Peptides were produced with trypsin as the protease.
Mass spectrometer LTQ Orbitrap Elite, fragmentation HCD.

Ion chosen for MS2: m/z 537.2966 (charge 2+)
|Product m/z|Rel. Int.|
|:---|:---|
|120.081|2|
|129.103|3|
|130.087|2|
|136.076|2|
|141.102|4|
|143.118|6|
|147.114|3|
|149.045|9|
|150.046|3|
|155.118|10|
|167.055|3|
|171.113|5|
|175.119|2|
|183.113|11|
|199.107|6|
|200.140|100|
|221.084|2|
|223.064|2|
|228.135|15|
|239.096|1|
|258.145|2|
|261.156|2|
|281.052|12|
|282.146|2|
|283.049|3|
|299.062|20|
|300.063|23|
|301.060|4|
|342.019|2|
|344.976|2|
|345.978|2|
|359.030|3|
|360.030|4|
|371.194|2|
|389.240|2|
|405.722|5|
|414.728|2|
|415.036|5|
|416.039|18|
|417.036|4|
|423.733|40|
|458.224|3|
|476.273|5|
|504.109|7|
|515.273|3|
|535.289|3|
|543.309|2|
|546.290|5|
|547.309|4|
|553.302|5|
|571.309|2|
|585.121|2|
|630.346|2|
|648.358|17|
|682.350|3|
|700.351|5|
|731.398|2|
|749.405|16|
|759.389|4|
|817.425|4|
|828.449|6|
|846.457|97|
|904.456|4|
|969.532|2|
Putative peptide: NIPTTASLEK - 0.99
PTMs: none | Formula: C46H80N12O17 | Theoretical neutral mass: 1072.5764 Da | Precursor error: +2.1 ppm | Explained intensity: 61% | Backbone bonds with an ion: 7 of 9 | Observed mass: 1072.579 Da
Annotation: 200.14 [a2] | 846.46 [y8] | 423.73 [y8²⁺] | 648.36 [y6] | 749.41 [y7] | 228.14 [b2] | 828.45 [y8-H2O] | 199.11 [int. PT] | 476.27 [y4] | 171.11 [int. PT-CO] | 547.31 [y5] | 458.22 [int. PTTAS] | 129.10 [y1-H2O] | 147.11 [y1] | 571.31 [int. PTTASL] | 371.19 [int. PTTA] | 130.09 [y1-NH3] | 389.24 [y3] | 414.73 [y8-H2O²⁺] | 630.35 [y6-H2O] | 731.40 [y7-H2O] | 258.15 [y2-H2O]